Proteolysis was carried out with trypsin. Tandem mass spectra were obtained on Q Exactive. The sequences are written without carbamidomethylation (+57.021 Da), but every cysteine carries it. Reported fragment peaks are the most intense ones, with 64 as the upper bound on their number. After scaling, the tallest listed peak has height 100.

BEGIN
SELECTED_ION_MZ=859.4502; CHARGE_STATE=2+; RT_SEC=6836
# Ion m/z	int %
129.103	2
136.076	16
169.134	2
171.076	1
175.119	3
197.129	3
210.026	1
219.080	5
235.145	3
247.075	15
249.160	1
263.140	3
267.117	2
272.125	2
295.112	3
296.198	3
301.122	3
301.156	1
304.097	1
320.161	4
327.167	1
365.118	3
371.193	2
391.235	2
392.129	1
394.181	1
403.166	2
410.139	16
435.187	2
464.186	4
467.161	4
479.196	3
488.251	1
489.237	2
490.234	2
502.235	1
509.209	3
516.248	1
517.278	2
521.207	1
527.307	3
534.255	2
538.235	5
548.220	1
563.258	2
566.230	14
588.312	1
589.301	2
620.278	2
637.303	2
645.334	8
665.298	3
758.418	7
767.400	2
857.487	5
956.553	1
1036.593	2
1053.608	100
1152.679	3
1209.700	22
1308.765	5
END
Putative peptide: DMYVGVPVVIGAGGVER - 99%
Mods: none
Assignments:
136.08	immonium Y
169.13	internal VP-CO
175.12	y1+
197.13	internal VP
219.08	a2+
235.15	internal YV-CO
247.08	b2+
263.14	internal YV
267.12	internal MY-CO
295.11	internal MY
296.20	internal VPV
320.16	internal YVG
392.13	b3-H2O+
394.18	internal MYV
410.14	b3+
509.21	b4+
517.28	y5+
527.31	y11++
538.24	a5+
548.22	b5-H2O+
566.23	b5+
588.31	y6+
637.30	a6+
645.33	y7+
665.30	b6+
758.42	y8+
857.49	y9+
956.55	y10+
1053.61	y11+
1152.68	y12+
1209.70	y13+
1308.77	y14+